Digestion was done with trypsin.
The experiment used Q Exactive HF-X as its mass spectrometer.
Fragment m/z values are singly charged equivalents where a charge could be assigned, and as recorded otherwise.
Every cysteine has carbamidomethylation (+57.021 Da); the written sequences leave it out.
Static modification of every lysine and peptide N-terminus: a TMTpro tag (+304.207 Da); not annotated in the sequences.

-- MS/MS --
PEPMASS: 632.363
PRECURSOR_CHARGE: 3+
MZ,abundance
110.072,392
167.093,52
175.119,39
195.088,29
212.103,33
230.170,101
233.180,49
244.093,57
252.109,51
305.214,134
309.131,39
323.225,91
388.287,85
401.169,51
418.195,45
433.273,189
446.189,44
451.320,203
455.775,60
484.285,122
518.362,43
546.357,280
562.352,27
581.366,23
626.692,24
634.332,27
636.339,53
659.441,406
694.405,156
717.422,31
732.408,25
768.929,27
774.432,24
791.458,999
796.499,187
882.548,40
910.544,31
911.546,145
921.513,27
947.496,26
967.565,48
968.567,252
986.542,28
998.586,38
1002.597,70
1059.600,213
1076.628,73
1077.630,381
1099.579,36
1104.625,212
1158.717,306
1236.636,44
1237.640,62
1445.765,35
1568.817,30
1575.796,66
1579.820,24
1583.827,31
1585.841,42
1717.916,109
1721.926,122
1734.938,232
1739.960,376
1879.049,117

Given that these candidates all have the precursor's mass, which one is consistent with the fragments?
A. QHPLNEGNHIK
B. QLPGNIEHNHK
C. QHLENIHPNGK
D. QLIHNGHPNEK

Answer: D (QLIHNGHPNEK). The matched b and y ions number 2 for A, 3 for B, 2 for C and 14 for D.

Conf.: 0.99
What each peak is:
- y4, 791.458
- b3, 659.441
- H immonium, 110.072
- b2, 546.357
- b7, 1104.625
- y1, 451.320
- b1, 433.273
- b4, 796.499
- y3, 694.405
- cleaved tag, 305.214
- b6++, 484.285
- a7, 1076.628
- y8 13C, 1237.640
- b5++, 455.775
- int. NE, 244.093
- int. GH-CO, 167.093
- int. HN, 252.109
- b6, 967.565
- y8, 1236.636
- int. HNGH, 446.189
- a2, 518.362
- a5, 882.548
- int. HNG, 309.131
- y7, 1099.579
- int. PN, 212.103
- b5, 910.544
- int. GH, 195.088
- y2-H2O, 562.352
- y4-NH3, 774.432
- precursor-NH3+++, 626.692